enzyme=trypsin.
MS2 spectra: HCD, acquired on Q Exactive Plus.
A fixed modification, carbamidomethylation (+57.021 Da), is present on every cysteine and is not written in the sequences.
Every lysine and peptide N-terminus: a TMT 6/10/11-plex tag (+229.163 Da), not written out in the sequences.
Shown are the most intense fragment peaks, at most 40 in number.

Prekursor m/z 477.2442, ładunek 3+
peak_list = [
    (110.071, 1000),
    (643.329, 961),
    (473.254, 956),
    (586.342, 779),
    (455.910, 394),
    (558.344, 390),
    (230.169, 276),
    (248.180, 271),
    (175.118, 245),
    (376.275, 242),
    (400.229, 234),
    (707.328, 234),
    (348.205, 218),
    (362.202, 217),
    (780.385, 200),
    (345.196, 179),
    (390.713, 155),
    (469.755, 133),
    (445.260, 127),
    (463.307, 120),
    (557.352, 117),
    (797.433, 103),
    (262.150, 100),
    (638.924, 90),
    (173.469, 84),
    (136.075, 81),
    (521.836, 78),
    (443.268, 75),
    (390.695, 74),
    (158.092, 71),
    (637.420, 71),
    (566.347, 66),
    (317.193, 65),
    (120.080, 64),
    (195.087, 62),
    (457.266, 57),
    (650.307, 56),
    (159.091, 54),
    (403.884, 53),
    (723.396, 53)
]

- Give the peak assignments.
  immonium H	110.07
y1-NH3	158.09
immonium W	159.09
y1	175.12
int. HG	195.09
tag ion	230.17
y3	317.19
b1	345.20
b4(2+)	362.20
b5(2+)	390.71
y4-CH4SO	400.23
a2	445.26
parent-CH4SO(3+)	455.91
b2	473.25
a3	558.34
b3	586.34
y6-CH4SO	643.33
y5	650.31
y6	707.33
b4	723.40
y7-CH4SO	780.39

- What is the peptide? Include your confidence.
  - DQIHGWM[Oxidation]AAR, 99%

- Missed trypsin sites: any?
  None present.

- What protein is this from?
  Dienelactone hydrolase domain-containing protein (CTHT_0013300, G0S1E4, Chaetomium thermophilum), residues 305 to 314.

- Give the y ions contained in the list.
  y1, y3, y5 and y6.